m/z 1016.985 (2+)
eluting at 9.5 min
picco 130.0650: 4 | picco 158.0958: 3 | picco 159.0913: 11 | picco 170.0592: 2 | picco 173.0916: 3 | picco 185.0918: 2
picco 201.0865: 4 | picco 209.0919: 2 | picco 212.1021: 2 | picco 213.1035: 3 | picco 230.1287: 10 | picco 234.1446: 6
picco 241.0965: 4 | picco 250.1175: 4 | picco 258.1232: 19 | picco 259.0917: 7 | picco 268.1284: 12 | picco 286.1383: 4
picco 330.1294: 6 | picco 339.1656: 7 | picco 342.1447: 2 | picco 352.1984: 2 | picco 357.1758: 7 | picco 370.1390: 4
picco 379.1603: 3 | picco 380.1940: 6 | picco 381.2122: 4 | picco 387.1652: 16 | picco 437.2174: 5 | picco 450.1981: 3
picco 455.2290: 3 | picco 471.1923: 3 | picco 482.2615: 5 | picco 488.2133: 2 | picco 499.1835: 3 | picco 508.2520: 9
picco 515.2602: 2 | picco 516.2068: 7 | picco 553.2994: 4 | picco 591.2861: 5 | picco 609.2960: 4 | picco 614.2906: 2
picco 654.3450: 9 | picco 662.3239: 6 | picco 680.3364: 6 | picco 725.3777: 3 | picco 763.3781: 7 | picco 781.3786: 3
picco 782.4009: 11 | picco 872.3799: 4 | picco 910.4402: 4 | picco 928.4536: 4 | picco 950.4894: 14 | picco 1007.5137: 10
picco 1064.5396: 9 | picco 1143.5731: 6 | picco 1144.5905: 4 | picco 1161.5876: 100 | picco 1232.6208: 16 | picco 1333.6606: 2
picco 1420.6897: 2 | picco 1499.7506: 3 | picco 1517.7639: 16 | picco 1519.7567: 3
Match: WAEEPSTAPGGPAGATATFSK - 0.99
Mods: none | Elemental formula: C90H133N23O31 | Monoisotopic mass: 2031.9538 Da | Explained intensity: 75% | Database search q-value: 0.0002 | Precursor neutral mass: 2031.955 Da | Residues the ladder does not order: W1-A2, P12-A13, S20-K21
Interpreted peaks:
159.0913 imm(W)
173.0916 int. TA
185.0918 int. PS
201.0865 int. AE
212.1021 int. PGG
230.1287 a2
234.1446 y2
258.1232 b2
259.0917 int. EE
268.1284 int. PST-H2O
286.1383 int. PST
330.1294 int. AEE
357.1758 int. PSTA
380.1940 int. PGGPA
381.2122 y3
387.1652 b3
482.2615 y4
488.2133 a4
516.2068 b4
553.2994 y5
654.3450 y6
725.3777 y7
782.4009 y8
872.3799 b8
950.4894 y10
1007.5137 y11
1064.5396 y12
1143.5731 y13-H2O
1161.5876 y13
1232.6208 y14
1333.6606 y15
1420.6897 y16
1499.7506 y17-H2O
1517.7639 y17

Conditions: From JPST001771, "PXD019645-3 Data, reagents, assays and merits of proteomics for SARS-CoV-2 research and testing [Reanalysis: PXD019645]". Sample details: material: cells. Enzyme: trypsin. Instrument for these spectra: Orbitrap Fusion Lumos.